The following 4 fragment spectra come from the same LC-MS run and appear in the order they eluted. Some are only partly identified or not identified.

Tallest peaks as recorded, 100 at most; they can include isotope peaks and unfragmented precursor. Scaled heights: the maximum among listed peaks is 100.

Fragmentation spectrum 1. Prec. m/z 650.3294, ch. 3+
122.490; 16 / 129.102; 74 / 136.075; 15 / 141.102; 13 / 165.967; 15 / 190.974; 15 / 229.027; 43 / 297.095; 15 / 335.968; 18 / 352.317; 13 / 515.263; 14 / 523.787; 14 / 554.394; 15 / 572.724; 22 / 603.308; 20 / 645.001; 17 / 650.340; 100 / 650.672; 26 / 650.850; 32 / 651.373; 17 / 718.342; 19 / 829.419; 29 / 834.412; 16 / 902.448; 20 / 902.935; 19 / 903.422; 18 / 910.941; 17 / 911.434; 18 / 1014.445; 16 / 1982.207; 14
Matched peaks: 603.31 [y5]; 718.34 [y6 +D]; 903.42 [y8 +AN]; 829.42 [y14^2]; 910.94 [y15^2 +Y]; 523.79 [b8^2]; 1014.45 [y9-NH3]; 902.45 [y15-NH3^2]; 515.26 [b8-NH3^2]; 136.08 [Y immonium]
Sequence: KYVRELEQANDDLERA
Est. probability: 90%
Formula: C82H133N25O30

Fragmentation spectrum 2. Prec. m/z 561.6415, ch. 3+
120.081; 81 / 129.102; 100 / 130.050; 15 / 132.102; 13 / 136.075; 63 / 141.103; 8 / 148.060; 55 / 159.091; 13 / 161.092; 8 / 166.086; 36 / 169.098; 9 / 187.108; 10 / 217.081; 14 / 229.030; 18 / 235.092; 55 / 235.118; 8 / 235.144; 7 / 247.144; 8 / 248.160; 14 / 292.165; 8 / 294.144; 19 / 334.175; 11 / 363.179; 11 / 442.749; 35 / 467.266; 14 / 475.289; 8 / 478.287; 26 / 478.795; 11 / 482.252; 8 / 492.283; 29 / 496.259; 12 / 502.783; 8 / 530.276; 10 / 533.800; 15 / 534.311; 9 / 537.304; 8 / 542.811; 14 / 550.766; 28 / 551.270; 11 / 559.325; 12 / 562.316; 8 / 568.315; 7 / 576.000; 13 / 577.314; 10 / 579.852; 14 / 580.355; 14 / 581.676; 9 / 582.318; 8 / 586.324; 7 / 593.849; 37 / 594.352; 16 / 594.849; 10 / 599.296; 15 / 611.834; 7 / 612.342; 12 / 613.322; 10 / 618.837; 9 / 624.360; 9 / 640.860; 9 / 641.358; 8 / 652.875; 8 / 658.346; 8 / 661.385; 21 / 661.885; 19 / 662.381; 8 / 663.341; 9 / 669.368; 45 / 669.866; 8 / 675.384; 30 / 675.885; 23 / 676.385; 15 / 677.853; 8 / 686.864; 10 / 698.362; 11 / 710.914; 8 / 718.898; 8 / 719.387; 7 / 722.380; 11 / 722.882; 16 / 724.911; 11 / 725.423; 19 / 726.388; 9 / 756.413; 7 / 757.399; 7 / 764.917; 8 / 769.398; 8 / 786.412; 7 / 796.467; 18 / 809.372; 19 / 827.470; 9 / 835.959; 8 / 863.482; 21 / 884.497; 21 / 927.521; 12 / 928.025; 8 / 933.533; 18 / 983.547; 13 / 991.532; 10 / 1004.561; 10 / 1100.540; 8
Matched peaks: 148.06 [y1 +E]; 235.09 [y2 +S]; 537.30 [b9^2]; 593.85 [b10^2 +I]; 675.38 [b11^2 +Y]; 724.91 [b12^2 +V]; 130.05 [y1-H2O]; 217.08 [y2-H2O]; 769.40 [y13-NH3^2]; 248.16 [b4-H2O^2]; 334.18 [internal GIY]; 120.08 [F immonium]; 136.08 [Y immonium]; 594.35 [b10^2 iso1]; 594.85 [b10^2 iso2]; 675.89 [b11^2 iso1]; 676.39 [b11^2 iso2]
Sequence: KDIRKFLDGIYVSE
Est. probability: 90%
Formula: C77H123N19O23
Another precursor seems to contribute: KDGRISVAGVTSSNVGYLAHAIHQVTK [z=5] - 475.29 [y4]; 612.34 [y5]; 725.42 [y6]; 796.47 [y7]; 827.47 [b8]; 884.50 [b9]; 1004.56 [y9]

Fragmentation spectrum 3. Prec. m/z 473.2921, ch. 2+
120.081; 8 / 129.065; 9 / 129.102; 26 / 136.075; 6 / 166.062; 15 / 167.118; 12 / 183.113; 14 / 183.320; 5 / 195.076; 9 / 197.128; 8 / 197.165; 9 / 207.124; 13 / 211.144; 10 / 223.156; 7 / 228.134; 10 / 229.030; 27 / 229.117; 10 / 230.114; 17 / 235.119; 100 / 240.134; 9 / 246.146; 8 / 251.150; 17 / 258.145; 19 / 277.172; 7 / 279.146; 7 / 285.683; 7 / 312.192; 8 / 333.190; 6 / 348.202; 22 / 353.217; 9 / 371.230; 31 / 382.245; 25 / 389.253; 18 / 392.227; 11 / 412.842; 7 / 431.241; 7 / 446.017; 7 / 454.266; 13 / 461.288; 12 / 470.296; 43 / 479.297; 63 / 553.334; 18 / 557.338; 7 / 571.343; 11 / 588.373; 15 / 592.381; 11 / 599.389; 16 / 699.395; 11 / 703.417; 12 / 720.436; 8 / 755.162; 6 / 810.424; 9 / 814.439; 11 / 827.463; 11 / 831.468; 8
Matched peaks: 246.15 [y2 +QV]; 557.34 [y5 +PLT]; 389.25 [b3 +KFL]; 599.39 [b5 +PL]; 228.13 [y2-H2O]; 229.12 [y2-NH3]; 120.08 [F immonium]
Sequence: KFLPLTQV
Est. probability: 40%
Another precursor seems to contribute: KELVTQQLPHLL [z=3] - 258.15 [b2]; 371.23 [b3]; 382.25 [y3]; 470.30 [b4]; 479.30 [y4]; 571.34 [b5]; 592.38 [y5]; 720.44 [y6]; 827.46 [b7]

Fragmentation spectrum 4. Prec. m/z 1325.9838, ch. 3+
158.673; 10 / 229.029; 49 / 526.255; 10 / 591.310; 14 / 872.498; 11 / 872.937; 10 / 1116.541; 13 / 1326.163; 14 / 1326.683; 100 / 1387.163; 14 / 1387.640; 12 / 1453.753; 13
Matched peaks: 872.94 [b15^2]; 1116.54 [b20^2]
Sequence: [+42.0106]-MAC[+57.0215]LLETPIRMSVLSEVTASSRHYVDRLFDPDPQ
Est. probability: 60%

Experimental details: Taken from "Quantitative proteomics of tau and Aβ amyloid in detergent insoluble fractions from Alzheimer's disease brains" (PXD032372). The sample was sourced from Homo sapiens. Recorded for this sample: material: frontal cortex; clinical group: Alzheimer's disease. The protein sample was treated with Lys-N for digestion. MS2 spectra: HCD, acquired on Orbitrap Eclipse.